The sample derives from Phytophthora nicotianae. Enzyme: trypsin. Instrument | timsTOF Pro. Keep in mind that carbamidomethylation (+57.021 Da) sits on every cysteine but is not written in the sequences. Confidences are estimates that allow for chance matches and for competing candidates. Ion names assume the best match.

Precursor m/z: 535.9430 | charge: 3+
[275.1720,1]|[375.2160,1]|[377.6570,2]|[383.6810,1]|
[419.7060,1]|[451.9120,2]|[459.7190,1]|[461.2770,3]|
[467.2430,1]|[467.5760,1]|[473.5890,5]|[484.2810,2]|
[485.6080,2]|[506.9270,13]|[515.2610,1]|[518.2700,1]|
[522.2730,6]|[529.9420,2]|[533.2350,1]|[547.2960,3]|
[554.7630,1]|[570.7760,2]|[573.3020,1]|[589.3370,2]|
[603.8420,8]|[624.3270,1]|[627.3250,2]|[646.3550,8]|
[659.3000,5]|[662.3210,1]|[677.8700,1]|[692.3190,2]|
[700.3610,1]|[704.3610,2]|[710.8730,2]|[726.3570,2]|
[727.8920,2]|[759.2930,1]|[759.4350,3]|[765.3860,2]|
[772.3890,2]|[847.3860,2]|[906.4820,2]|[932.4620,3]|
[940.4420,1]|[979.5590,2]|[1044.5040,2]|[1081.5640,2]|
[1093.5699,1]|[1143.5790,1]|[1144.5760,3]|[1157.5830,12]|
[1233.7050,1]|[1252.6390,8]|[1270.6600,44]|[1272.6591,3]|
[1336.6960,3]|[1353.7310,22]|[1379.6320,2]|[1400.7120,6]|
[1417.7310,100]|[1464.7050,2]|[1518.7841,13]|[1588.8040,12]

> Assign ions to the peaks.
275.1720	y2
461.2770	y4
589.3370	y5
646.3550	y6
759.4350	y7
906.4820	y8
522.2730	y9++
1157.5830	y10
1270.6600	y11
1417.7310	y12
1518.7841	y13
847.3860	b7
570.7760	y10-NH3++
1252.6390	y11-H2O
627.3250	y11-NH3++
1353.7310	y12-CH4SO
1400.7120	y12-NH3
700.3610	y12-H2O++
529.9420	precursor-H2O+++

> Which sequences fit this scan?
  STFINHM[Oxidation]LGQSVQK - very strong, 99%